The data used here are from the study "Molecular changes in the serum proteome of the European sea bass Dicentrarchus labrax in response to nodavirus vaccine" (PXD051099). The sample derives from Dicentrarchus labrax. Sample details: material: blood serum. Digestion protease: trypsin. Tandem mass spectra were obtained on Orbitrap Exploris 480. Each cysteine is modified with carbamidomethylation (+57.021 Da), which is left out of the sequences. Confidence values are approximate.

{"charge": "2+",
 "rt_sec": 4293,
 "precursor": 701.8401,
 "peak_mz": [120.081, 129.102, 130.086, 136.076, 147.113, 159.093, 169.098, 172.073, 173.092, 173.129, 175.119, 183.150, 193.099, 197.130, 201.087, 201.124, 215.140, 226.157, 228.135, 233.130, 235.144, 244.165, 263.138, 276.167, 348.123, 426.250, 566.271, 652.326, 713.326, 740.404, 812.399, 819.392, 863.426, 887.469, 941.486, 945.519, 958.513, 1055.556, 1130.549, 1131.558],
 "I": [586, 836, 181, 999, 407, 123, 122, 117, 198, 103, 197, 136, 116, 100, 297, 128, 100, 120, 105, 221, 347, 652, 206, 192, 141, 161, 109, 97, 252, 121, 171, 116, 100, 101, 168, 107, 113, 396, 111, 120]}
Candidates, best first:
1. AEM(+15.99)PAFSYFVPK (prob. 0.99)
Modifications: oxidation on M3; Elemental formula: C67H95N13O18S; Theoretical neutral mass: 1401.6639 Da; Error: +1.3 ppm; Backbone bonds with an ion: 7 of 11; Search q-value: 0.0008; Species: Dicentrarchus labrax; Residues whose order the peaks leave open: A1-E2, S7-V10
Peaks accounted for:
m/z 120.081: imm F
m/z 129.102: y1-H2O
m/z 130.086: y1-NH3
m/z 136.076: imm Y
m/z 147.113: y1
m/z 169.098: internal PA
m/z 173.092: a2
m/z 197.130: internal VP
m/z 201.087: b2
m/z 226.157: y2-H2O
m/z 244.165: y2
m/z 348.123: b3
m/z 713.326: internal PAFSYF
m/z 740.404: y6
m/z 887.469: y7
m/z 941.486: y8-NH3
m/z 958.513: y8
m/z 1055.556: y9